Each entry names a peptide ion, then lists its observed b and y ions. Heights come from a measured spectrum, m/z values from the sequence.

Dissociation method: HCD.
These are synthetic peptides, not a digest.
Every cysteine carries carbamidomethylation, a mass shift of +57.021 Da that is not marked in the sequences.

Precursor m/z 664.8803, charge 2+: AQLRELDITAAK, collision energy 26
x = 147.113; abundance = 47; label = y1
x = 200.103; abundance = 8; label = b2
x = 218.150; abundance = 55; label = y2
x = 289.187; abundance = 28; label = y3
x = 390.235; abundance = 22; label = y4
x = 469.288; abundance = 2; label = b4
x = 470.267; abundance = 7; label = b8^2
x = 503.319; abundance = 86; label = y5
x = 520.790; abundance = 27; label = b9^2
x = 556.309; abundance = 19; label = b10^2
x = 565.332; abundance = 2; label = y10^2
x = 591.828; abundance = 7; label = b11^2
x = 618.346; abundance = 6; label = y6
x = 711.415; abundance = 5; label = b6
x = 731.430; abundance = 3; label = y7
x = 826.442; abundance = 100; label = b7
x = 860.472; abundance = 5; label = y8
x = 939.526; abundance = 29; label = b8
x = 1040.573; abundance = 28; label = b9
x = 1111.611; abundance = 55; label = b10
x = 1182.648; abundance = 67; label = b11

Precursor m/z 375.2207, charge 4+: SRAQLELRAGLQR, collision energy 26
x = 158.092; abundance = 2; label = b3^2
x = 175.119; abundance = 10; label = y1
x = 222.122; abundance = 4; label = b4^2
x = 244.140; abundance = 9; label = b2
x = 303.178; abundance = 8; label = y2
x = 315.178; abundance = 11; label = b3
x = 350.714; abundance = 7; label = y6^2
x = 399.235; abundance = 2; label = b11^3
x = 407.256; abundance = 88; label = y7^2
x = 443.236; abundance = 45; label = b4
x = 470.948; abundance = 2; label = y12^3
x = 471.778; abundance = 100; label = y8^2
x = 473.283; abundance = 4; label = y4
x = 528.320; abundance = 45; label = y9^2
x = 541.807; abundance = 3; label = b10^2
x = 544.320; abundance = 5; label = y5
x = 556.320; abundance = 8; label = b5

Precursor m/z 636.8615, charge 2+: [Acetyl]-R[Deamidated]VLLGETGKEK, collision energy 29
x = 147.113; abundance = 5; label = y1
x = 200.103; abundance = 76; label = b1
x = 299.171; abundance = 60; label = b2
x = 412.255; abundance = 39; label = b3
x = 431.237; abundance = 8; label = y8^2
x = 461.272; abundance = 6; label = y4
x = 487.779; abundance = 16; label = y9^2
x = 525.340; abundance = 6; label = b4
x = 537.314; abundance = 43; label = y10^2
x = 562.320; abundance = 13; label = y5
x = 691.362; abundance = 5; label = y6
x = 748.384; abundance = 100; label = y7
x = 861.468; abundance = 69; label = y8
x = 974.552; abundance = 63; label = y9
x = 1073.620; abundance = 68; label = y10
x = 1126.610; abundance = 3; label = b10

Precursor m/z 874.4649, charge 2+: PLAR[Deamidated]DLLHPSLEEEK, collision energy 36
x = 147.113; abundance = 9; label = y1
x = 211.144; abundance = 41; label = b2
x = 276.155; abundance = 11; label = y2
x = 282.181; abundance = 25; label = b3
x = 405.198; abundance = 7; label = y3
x = 439.266; abundance = 5; label = b4
x = 484.738; abundance = 1; label = y8^2
x = 534.241; abundance = 10; label = y4
x = 554.293; abundance = 6; label = b5
x = 647.325; abundance = 8; label = y5
x = 655.335; abundance = 3; label = y11^2
x = 667.377; abundance = 3; label = b6
x = 734.357; abundance = 12; label = y6
x = 780.461; abundance = 1; label = b7
x = 831.409; abundance = 100; label = y7
x = 917.520; abundance = 4; label = b8
x = 968.468; abundance = 24; label = y8
x = 1081.552; abundance = 12; label = y9
x = 1194.636; abundance = 10; label = y10
x = 1309.663; abundance = 21; label = y11

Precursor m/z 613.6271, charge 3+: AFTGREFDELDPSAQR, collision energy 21
x = 219.113; abundance = 15; label = b2
x = 279.653; abundance = 64; label = y5^2
x = 303.178; abundance = 1; label = y2
x = 320.160; abundance = 4; label = b3
x = 337.167; abundance = 15; label = y6^2
x = 374.215; abundance = 2; label = y3
x = 393.709; abundance = 3; label = y7^2
x = 458.230; abundance = 1; label = y8^2
x = 461.247; abundance = 6; label = y4
x = 462.714; abundance = 2; label = b8^2
x = 527.235; abundance = 18; label = b9^2
x = 558.299; abundance = 100; label = y5
x = 583.777; abundance = 13; label = b10^2
x = 641.291; abundance = 51; label = b11^2
x = 662.326; abundance = 2; label = b6
x = 673.326; abundance = 43; label = y6
x = 760.360; abundance = 8; label = y13^2
x = 786.410; abundance = 6; label = y7
x = 809.394; abundance = 4; label = b7
x = 810.884; abundance = 47; label = y14^2
x = 915.453; abundance = 1; label = y8
x = 924.421; abundance = 5; label = b8
x = 1053.464; abundance = 19; label = b9
x = 1166.548; abundance = 6; label = b10
x = 1281.575; abundance = 16; label = b11

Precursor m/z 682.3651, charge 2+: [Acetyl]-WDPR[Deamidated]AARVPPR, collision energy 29
x = 175.119; abundance = 1; label = y1
x = 369.224; abundance = 4; label = y3
x = 383.738; abundance = 2; label = y7^2
x = 510.807; abundance = 100; label = y9^2
x = 568.320; abundance = 1; label = y10^2
x = 995.506; abundance = 2; label = b8

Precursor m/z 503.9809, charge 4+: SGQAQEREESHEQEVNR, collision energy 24
x = 145.061; abundance = 18; label = b2
x = 273.119; abundance = 8; label = b3
x = 289.162; abundance = 2; label = y2
x = 344.156; abundance = 2; label = b4
x = 388.230; abundance = 1; label = y3
x = 471.555; abundance = 3; label = y11^3
x = 472.215; abundance = 1; label = b5
x = 499.736; abundance = 49; label = y8^2
x = 514.569; abundance = 8; label = y12^3
x = 517.273; abundance = 2; label = y4
x = 557.256; abundance = 19; label = y13^3
x = 575.587; abundance = 2; label = b15^3
x = 580.935; abundance = 100; label = y14^3
x = 623.621; abundance = 64; label = y15^3
x = 642.628; abundance = 48; label = y16^3
x = 645.331; abundance = 3; label = y5
x = 774.374; abundance = 2; label = y6

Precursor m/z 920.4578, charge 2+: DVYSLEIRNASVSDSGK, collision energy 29
x = 147.113; abundance = 19; label = y1
x = 204.134; abundance = 31; label = y2
x = 215.103; abundance = 17; label = b2
x = 291.166; abundance = 100; label = y3
x = 406.193; abundance = 12; label = y4
x = 493.225; abundance = 75; label = y5
x = 679.326; abundance = 35; label = y7
x = 731.878; abundance = 39; label = y14^2
x = 813.410; abundance = 88; label = y15^2
x = 862.944; abundance = 72; label = y16^2
x = 1020.507; abundance = 13; label = y10
x = 1133.591; abundance = 34; label = y11
x = 1161.590; abundance = 19; label = b10
x = 1248.622; abundance = 38; label = b11
x = 1262.634; abundance = 12; label = y12
x = 1347.690; abundance = 52; label = b12
x = 1434.722; abundance = 15; label = b13
x = 1549.749; abundance = 72; label = b14

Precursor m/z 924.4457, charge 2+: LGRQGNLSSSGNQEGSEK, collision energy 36
x = 147.113; abundance = 51; label = y1
x = 276.155; abundance = 23; label = y2
x = 327.214; abundance = 28; label = b3
x = 363.187; abundance = 37; label = y3
x = 420.209; abundance = 100; label = y4
x = 455.272; abundance = 12; label = b4
x = 512.294; abundance = 6; label = b5
x = 549.251; abundance = 40; label = y5
x = 586.294; abundance = 13; label = b12^2
x = 626.337; abundance = 33; label = b6
x = 650.324; abundance = 15; label = b13^2
x = 677.310; abundance = 14; label = y6
x = 714.845; abundance = 4; label = b14^2
x = 739.421; abundance = 43; label = b7
x = 791.353; abundance = 10; label = y7
x = 826.453; abundance = 37; label = b8
x = 848.374; abundance = 19; label = y8
x = 867.904; abundance = 15; label = y17^2
x = 913.485; abundance = 26; label = b9
x = 935.406; abundance = 15; label = y9
x = 1000.517; abundance = 23; label = b10
x = 1022.439; abundance = 16; label = y10
x = 1057.538; abundance = 30; label = b11
x = 1109.471; abundance = 27; label = y11
x = 1171.581; abundance = 56; label = b12
x = 1222.555; abundance = 6; label = y12
x = 1299.640; abundance = 23; label = b13
x = 1393.619; abundance = 5; label = y14
x = 1428.683; abundance = 41; label = b14
x = 1485.704; abundance = 18; label = b15
x = 1521.678; abundance = 4; label = y15
x = 1572.736; abundance = 6; label = b16

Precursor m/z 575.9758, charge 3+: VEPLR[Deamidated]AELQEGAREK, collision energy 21
x = 229.118; abundance = 30; label = b2
x = 565.794; abundance = 2; label = y10^2
x = 644.336; abundance = 2; label = y11^2
x = 700.878; abundance = 1; label = y12^2
x = 749.405; abundance = 100; label = y13^2
x = 813.926; abundance = 2; label = y14^2

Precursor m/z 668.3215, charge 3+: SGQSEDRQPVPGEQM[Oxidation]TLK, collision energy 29
x = 145.061; abundance = 4; label = b2
x = 147.113; abundance = 2; label = y1
x = 273.119; abundance = 6; label = b3
x = 360.151; abundance = 2; label = b4
x = 380.665; abundance = 1; label = b7^2
x = 444.694; abundance = 19; label = b8^2
x = 460.231; abundance = 38; label = y8^2
x = 493.220; abundance = 21; label = b9^2
x = 542.755; abundance = 12; label = b10^2
x = 636.339; abundance = 2; label = y5
x = 700.372; abundance = 1; label = y12^2
x = 757.885; abundance = 2; label = y13^2
x = 760.322; abundance = 4; label = b7
x = 765.381; abundance = 1; label = y6
x = 822.403; abundance = 7; label = y7
x = 865.923; abundance = 9; label = y15^2
x = 888.381; abundance = 34; label = b8
x = 919.455; abundance = 100; label = y8
x = 1084.502; abundance = 14; label = b10
x = 1115.577; abundance = 1; label = y10

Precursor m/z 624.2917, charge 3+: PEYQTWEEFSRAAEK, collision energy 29
x = 147.113; abundance = 55; label = y1
x = 227.103; abundance = 83; label = b2
x = 390.166; abundance = 15; label = b3
x = 469.241; abundance = 9; label = y8^2
x = 518.225; abundance = 11; label = b4
x = 619.272; abundance = 13; label = b5
x = 626.801; abundance = 14; label = y10^2
x = 677.325; abundance = 37; label = y11^2
x = 741.355; abundance = 30; label = y12^2
x = 808.431; abundance = 17; label = y7
x = 822.886; abundance = 100; label = y13^2
x = 862.881; abundance = 15; label = b14^2
x = 887.408; abundance = 40; label = y14^2
x = 937.474; abundance = 17; label = y8
x = 1066.516; abundance = 16; label = y9

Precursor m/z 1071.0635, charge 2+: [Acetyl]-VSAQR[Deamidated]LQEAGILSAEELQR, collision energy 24
x = 175.119; abundance = 21; label = y1
x = 300.155; abundance = 10; label = b3
x = 303.178; abundance = 24; label = y2
x = 416.262; abundance = 10; label = y3
x = 428.214; abundance = 26; label = b4
x = 545.304; abundance = 13; label = y4
x = 585.299; abundance = 28; label = b5
x = 674.347; abundance = 25; label = y5
x = 698.383; abundance = 50; label = b6
x = 745.384; abundance = 29; label = y6
x = 832.416; abundance = 83; label = y7
x = 945.500; abundance = 100; label = y8
x = 955.484; abundance = 44; label = b8
x = 1000.524; abundance = 13; label = y18^2
x = 1026.521; abundance = 36; label = b9
x = 1058.584; abundance = 11; label = y9
x = 1083.543; abundance = 26; label = b10
x = 1115.605; abundance = 95; label = y10
x = 1186.643; abundance = 49; label = y11
x = 1196.627; abundance = 26; label = b11
x = 1309.711; abundance = 7; label = b12
x = 1315.685; abundance = 35; label = y12
x = 1443.744; abundance = 30; label = y13
x = 1556.828; abundance = 22; label = y14